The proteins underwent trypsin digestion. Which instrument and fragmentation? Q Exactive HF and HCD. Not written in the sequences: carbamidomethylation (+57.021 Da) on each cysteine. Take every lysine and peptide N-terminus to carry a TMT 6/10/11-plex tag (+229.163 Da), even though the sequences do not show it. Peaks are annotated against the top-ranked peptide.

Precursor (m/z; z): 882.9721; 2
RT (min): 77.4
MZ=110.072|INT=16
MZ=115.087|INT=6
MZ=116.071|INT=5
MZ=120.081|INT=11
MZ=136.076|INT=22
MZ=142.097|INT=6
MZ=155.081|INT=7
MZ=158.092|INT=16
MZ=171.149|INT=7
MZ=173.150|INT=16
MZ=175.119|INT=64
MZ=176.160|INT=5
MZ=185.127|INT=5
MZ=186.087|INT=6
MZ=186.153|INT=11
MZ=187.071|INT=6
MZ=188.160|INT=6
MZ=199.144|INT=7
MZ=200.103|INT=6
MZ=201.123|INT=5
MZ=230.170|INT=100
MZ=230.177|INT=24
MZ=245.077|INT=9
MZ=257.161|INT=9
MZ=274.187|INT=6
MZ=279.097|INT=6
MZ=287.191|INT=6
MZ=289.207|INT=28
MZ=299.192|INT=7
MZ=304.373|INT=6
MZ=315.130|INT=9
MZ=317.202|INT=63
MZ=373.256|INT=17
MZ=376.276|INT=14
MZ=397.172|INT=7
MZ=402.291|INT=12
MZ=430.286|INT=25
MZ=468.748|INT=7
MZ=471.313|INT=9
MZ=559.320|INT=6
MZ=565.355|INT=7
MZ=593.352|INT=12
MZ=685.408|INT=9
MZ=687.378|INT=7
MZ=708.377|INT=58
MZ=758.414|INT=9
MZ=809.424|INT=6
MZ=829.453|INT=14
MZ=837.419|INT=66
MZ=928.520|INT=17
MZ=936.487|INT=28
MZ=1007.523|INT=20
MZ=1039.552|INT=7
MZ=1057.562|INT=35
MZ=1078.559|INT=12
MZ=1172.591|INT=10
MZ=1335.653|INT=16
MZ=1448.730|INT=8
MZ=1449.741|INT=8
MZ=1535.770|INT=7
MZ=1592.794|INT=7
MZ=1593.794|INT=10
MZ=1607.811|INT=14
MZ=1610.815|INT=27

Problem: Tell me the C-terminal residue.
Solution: R (arginine).

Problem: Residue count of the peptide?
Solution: Length: 14 residues.

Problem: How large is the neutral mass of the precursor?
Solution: By the relation M = (m/z − 1.00728) × 2, M is 1763.930 Da.

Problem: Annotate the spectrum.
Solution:
- y1 +R, 175.119
- y2 +V, 274.187
- y3 +V, 373.256
- y5 +GE, 559.320
- y6 +Q, 687.378
- y7 +A, 758.414
- y8 +A, 829.453
- y9 +V, 928.520
- y10 +E, 1057.562
- y11 +D, 1172.591
- y12 +Y, 1335.653
- y13 +L, 1448.730
- b1 +S, 317.202
- b2 +L, 430.286
- b3 +Y, 593.352
- b4 +D, 708.377
- b5 +E, 837.419
- b6 +V, 936.487
- b7 +A, 1007.523
- b8 +A, 1078.559
- y1-NH3, 158.092
- y2-NH3, 257.161
- y10-H2O, 1039.552
- a1, 289.207
- a2, 402.291
- a3, 565.355
- a5, 809.424
- internal-VV-CO, 171.149
- internal-QG, 186.087
- internal-GE, 187.071
- internal-VV, 199.144
- internal-AQ, 200.103
- internal-DE, 245.077
- internal-YD, 279.097
- internal-QGE, 315.130
- immonium Y, 136.076
- intact tag, 230.170
- y13 isotope, 1449.741

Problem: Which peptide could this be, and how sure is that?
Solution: SLYDEVAAQGEVVR
Confidence: 0.99
Other contenders: none

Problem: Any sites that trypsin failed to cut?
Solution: Zero missed sites.

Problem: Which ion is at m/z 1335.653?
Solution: Assignment for m/z 1335.653: y12, i.e. the last 12 residues (YDEVAAQGEVVR), charge 1+.

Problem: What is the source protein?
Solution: Bifunctional glutamate/proline--tRNA ligase (EPRS1, P07814), residues 825 to 838.

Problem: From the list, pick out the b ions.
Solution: b1, b2, b3, b4, b5, b6, b7 and b8.